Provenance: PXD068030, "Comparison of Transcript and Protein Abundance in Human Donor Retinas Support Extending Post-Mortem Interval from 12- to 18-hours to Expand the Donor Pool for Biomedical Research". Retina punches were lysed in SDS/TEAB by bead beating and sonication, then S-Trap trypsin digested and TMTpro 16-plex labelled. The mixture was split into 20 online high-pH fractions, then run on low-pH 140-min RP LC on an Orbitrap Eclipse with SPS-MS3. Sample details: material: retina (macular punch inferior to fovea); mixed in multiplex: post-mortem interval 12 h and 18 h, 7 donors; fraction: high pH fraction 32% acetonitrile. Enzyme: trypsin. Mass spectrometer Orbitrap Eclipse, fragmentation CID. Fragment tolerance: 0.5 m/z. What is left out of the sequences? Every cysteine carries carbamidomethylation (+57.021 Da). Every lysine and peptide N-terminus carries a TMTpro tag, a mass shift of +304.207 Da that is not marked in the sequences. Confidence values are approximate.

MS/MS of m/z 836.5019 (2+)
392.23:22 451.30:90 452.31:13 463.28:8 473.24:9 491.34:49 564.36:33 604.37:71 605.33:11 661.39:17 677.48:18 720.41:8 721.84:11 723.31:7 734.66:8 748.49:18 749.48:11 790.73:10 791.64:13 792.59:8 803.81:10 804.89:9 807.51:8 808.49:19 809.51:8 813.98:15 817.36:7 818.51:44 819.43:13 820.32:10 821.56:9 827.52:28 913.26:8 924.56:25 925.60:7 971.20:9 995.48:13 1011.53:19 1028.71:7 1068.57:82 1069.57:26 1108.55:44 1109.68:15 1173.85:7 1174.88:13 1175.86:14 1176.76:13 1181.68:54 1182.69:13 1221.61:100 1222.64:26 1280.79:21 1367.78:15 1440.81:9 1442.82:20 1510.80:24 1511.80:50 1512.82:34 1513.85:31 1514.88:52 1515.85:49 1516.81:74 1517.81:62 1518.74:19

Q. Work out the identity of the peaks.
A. y1 +K (451.30) | y2 +I (564.36) | y3 +L (677.48) | y5 +SC (924.56) | y6 +S (1011.53) | y7 +G (1068.57) | y8 +I (1181.68) | y9 +V (1280.79) | b1 +S (392.23) | b2 +V (491.34) | b3 +I (604.37) | b4 +G (661.39) | b5 +S (748.49) | b7 +SC (995.48) | b8 +L (1108.55) | b9 +I (1221.61) | b2-H2O (473.24) | b6-H2O (817.36) | a2 (463.28) | a5 (720.41) | a6 (807.51) | precursor-H2O++ (827.52) | y1 iso1 (452.31) | b3 iso1 (605.33) | y5 iso1 (925.60) | y7 iso1 (1069.57) | b8 iso1 (1109.68) | y8 iso1 (1182.69) | b9 iso1 (1222.64)

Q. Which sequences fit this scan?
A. SVIGSSCLIK - confident

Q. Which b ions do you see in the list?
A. b1, b2, b3, b4, b5, b7, b8 and b9.

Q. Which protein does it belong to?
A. Translation initiation factor eIF2B subunit gamma (EIF2B3, Q9NR50), residues 373 to 382.

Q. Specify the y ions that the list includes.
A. y1, y2, y3, y5, y6, y7, y8 and y9.

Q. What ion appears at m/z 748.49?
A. m/z 748.49 is due to b5, that is, the first 5 residues (SVIGS), charge 1+.